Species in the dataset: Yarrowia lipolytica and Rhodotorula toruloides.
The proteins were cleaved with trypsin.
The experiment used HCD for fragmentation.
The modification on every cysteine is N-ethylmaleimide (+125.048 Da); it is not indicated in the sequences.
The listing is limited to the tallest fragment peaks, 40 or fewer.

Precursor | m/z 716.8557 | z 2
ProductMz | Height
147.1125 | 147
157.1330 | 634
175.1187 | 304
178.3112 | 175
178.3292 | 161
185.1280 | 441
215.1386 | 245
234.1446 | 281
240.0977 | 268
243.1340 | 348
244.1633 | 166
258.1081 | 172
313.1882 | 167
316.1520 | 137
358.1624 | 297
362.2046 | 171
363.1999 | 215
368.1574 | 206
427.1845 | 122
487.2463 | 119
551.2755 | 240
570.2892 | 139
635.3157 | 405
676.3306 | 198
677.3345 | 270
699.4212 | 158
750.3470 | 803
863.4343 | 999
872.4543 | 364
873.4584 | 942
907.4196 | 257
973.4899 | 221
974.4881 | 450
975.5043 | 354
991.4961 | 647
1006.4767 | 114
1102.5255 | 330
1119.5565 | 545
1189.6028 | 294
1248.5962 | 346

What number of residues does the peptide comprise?
It contains 12 residues.

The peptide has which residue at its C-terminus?
K, lysine.

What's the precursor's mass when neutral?
1431.697 Da, obtained as 2 × (m/z − 1.00728).

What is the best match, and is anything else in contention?
ALEQQLDSWQSK - 0.99

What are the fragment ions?
y1: 147.1125
y2: 234.1446
y3: 362.2046
y5: 635.3157
y6: 750.3470
y7: 863.4343
y8: 991.4961
y9: 1119.5565
y10: 1248.5962
b2: 185.1280
b5: 570.2892
y8-18: 973.4899
y8-18^2: 487.2463
y9-17: 1102.5255
y9-18^2: 551.2755
a2: 157.1330
int. EQ-18: 240.0977
int. EQ: 258.1081
int. LDS: 316.1520
Looks chimeric with: IEDVTPVPTDSTR (2+, m/z 715.36): y1 175.1187, b2 243.1340, b3 358.1624, y3 363.1999, y6 676.3306, y8 872.4543